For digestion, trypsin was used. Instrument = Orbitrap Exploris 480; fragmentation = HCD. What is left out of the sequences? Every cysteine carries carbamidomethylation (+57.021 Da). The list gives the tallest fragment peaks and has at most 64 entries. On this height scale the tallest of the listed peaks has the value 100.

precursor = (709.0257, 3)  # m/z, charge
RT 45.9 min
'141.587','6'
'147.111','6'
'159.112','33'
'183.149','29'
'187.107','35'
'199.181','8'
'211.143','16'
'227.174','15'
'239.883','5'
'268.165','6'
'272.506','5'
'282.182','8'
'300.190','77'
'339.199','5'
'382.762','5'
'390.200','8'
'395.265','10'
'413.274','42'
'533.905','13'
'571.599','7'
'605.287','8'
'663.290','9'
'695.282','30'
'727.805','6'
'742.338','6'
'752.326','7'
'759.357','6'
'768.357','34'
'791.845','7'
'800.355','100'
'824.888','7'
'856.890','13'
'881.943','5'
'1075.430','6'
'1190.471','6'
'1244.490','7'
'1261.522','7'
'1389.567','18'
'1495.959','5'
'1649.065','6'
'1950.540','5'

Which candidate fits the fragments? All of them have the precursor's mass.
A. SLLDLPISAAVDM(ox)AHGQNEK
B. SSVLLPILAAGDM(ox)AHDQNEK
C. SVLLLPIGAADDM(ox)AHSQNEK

C fits best. Looking at matched b and y ions, we get 2 for A, 2 for B and 14 for C.

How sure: almost certain
Interpreted peaks: 147.111 y1 | 159.112 a2 | 183.149 internal LP-CO | 187.107 b2 | 199.181 internal LL-CO | 211.143 internal LP | 227.174 internal LL | 268.165 internal PIG | 282.182 b3-H2O | 300.190 b3 | 339.199 internal PIGA | 390.200 y3 | 395.265 b4-H2O | 413.274 b4 | 605.287 y5 | 663.290 y13-CH4SO++ | 695.282 y13++ | 742.338 y6 | 768.357 y15-CH4SO++ | 791.845 y15-NH3++ | 800.355 y15++ | 856.890 y16++ | 1075.430 y9 | 1190.471 y10 | 1244.490 y11-NH3 | 1261.522 y11 | 1389.567 y13